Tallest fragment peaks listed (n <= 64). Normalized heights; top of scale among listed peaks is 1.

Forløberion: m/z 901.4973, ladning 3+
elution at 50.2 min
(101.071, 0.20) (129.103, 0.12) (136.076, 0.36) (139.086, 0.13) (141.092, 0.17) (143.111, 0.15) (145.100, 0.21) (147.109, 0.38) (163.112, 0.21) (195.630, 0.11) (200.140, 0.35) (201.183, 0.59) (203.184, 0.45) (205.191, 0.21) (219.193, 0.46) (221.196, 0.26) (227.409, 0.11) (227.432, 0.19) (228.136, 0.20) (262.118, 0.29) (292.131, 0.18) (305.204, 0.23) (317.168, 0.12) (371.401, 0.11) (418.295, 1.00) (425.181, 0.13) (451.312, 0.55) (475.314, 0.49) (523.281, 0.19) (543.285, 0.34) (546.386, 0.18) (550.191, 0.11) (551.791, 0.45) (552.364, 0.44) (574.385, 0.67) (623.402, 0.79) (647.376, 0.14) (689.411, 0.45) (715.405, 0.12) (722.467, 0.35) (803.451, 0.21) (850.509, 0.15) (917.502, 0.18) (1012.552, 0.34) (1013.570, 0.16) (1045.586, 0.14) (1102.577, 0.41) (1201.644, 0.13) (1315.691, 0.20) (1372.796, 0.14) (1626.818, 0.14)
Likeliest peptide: [iTRAQ8plex]-LGVN[Deamidated]NNQGVNIFNYQVATK[iTRAQ8plex], 98%
Error: +1.9 ppm
Precursor neutral mass: 2701.470 Da
Annotation: imm(Q) (101.071), imm(Y) (136.076), NI-CO internal (200.140), NI internal (228.136), FN internal (262.118), YQ internal (292.131), b1 (418.295), FNY internal (425.181), y1 (451.312), b2 (475.314), a3 (546.386), y2 (552.364), b3 (574.385), y3 (623.402), b4 (689.411), y4 (722.467), b5 (803.451), b6 (917.502), b8 (1102.577), b9 (1201.644), b10 (1315.691)

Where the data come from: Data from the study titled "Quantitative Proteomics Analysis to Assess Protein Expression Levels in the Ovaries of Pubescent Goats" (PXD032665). Species sampled: Capra hircus. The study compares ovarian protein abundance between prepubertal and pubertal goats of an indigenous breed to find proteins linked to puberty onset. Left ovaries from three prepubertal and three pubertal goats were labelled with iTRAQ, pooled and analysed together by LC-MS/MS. Protease for the digest: trypsin. Note that the instrument was Q Exactive HF.